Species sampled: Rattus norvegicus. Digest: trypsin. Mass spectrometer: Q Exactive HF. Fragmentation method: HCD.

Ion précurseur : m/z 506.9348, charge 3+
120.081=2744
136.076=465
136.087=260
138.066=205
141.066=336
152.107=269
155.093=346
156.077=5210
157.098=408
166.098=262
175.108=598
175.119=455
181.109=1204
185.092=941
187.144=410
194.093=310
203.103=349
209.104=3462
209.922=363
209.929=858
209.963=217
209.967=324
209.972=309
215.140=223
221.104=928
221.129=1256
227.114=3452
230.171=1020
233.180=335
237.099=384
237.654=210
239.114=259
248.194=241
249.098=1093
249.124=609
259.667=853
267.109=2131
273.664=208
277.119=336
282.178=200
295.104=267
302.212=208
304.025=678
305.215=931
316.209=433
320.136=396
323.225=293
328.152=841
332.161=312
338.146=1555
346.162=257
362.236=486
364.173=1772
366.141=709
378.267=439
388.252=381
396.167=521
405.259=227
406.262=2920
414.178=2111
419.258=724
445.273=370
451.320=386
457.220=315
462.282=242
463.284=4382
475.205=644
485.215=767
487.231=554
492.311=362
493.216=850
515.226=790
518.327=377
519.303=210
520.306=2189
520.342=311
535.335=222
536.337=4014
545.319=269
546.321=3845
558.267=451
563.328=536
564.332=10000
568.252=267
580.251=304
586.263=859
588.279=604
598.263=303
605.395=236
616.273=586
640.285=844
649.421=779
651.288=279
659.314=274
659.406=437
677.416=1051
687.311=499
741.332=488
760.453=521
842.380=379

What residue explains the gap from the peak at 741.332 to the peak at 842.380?
The gap is 101.048, which matches threonine (T), residue mass 101.048.

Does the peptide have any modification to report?
Yes, namely a TMTpro tag on the N-terminus.

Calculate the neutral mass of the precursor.
The expression (m/z − 1.00728) × 3 evaluates to 1517.783 Da.

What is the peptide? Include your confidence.
[TMTpro]-TGTITTFEHAH [near certain]

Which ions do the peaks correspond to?
immonium F at 120.08, y1-H2O at 138.07, y1 at 156.08, int TT-CO at 175.11, int TT-H2O at 185.09, int TI-CO at 187.14, int TT at 203.10, y2-H2O at 209.10, int TI at 215.14, int TF-CO at 221.13, y2 at 227.11, int EH-CO at 239.11, int EH-H2O at 249.10, int TF at 249.12, int EH at 267.11, int FE at 277.12, whole tag at 305.22, int EHA-H2O at 320.14, int EHA at 338.15, y3-H2O at 346.16, y3 at 364.17, a1 at 378.27, int FEH-H2O at 396.17, b1 at 406.26, int FEH at 414.18, b2-H2O at 445.27, b2 at 463.28, y4-H2O at 475.21, int FEHA at 485.22, y4 at 493.22, int TFEH at 515.23, a3 at 536.34, b3-H2O at 546.32, b3 at 564.33, y5 at 640.29, a4 at 649.42, b4-H2O at 659.41, b4 at 677.42, y6 at 741.33, b5-H2O at 760.45, y7 at 842.38

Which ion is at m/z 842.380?
m/z 842.380: y7, the last 7 residues (TTFEHAH), charge 1+.